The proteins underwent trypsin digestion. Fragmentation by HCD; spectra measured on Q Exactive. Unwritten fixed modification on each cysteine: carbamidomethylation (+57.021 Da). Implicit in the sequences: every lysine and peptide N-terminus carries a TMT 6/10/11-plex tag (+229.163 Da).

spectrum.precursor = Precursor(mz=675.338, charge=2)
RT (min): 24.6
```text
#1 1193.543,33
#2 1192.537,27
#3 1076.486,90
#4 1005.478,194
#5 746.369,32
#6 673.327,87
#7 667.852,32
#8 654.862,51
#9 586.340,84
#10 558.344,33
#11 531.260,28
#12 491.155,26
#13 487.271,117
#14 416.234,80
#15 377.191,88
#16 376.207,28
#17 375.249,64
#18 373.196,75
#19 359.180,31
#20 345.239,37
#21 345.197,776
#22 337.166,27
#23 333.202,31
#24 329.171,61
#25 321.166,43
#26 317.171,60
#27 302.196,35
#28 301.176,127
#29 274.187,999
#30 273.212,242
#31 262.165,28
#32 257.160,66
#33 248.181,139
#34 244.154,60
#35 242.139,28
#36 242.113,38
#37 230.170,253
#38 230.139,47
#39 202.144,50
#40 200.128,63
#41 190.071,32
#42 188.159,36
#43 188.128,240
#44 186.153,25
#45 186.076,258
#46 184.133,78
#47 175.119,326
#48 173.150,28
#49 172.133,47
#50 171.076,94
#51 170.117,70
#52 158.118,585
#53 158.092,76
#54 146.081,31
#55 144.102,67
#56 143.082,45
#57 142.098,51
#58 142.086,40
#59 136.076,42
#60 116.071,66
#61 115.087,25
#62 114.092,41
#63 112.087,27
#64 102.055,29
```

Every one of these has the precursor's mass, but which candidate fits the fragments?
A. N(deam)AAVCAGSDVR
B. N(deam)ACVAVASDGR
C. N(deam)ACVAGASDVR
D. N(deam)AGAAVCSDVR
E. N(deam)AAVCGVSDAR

Answer: A
b and y ions with a match: 9 for A, 5 for B, 7 for C, 6 for D and 7 for E.

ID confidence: 99%
What each peak is: y1 175.119, y2 274.187, y10 1005.478, b1 345.197, b2 416.234, b3 487.271, b4 586.340, b5 746.369, b9 1076.486, y1-NH3 158.092, y2-NH3 257.160, a4 558.344, AA-CO internal 115.087, AA internal 143.082, immonium R-NH3 112.087, tag ion 230.170